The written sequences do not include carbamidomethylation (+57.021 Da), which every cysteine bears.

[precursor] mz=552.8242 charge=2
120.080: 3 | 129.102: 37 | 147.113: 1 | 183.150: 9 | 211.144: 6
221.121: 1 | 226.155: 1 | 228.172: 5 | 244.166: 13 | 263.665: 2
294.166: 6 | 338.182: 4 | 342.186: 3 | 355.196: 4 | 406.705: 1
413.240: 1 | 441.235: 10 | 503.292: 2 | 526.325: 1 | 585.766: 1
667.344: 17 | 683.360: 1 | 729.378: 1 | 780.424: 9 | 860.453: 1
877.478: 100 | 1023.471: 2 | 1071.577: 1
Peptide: VKPLISEYR [0.99]
Modifications: none
Chemical formula: C51H85N13O14
Precursor mass error: -0.0 ppm
Bond coverage: 5 of 8
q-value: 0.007
Organism: Trichoplusia ni
Neutral mass: 1103.634 Da
Residues whose order the peaks leave open: I5-E7, Y8-R9
Identified fragments:
ion	m/z
y2	338.18
y5	667.34
y6	780.42
y7	877.48
y8^2	503.29
b2	228.17
y7-NH3	860.45
b2-NH3	211.14
int KP	226.16

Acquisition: The study covers Spodoptera frugiperda and Trichoplusia ni. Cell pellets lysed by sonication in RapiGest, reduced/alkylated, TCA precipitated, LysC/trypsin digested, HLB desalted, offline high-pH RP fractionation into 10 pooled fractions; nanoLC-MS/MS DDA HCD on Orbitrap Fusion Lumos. Sample details: strain: High Five; material: cells; extract: tryptic peptides, high pH reversed-phase prefractionated; method: MaxQuant Andromeda peak list, HCD FTMS. The peptides result from digestion with trypsin. Fragments with a clear isotope pattern were recalculated as singly charged ions.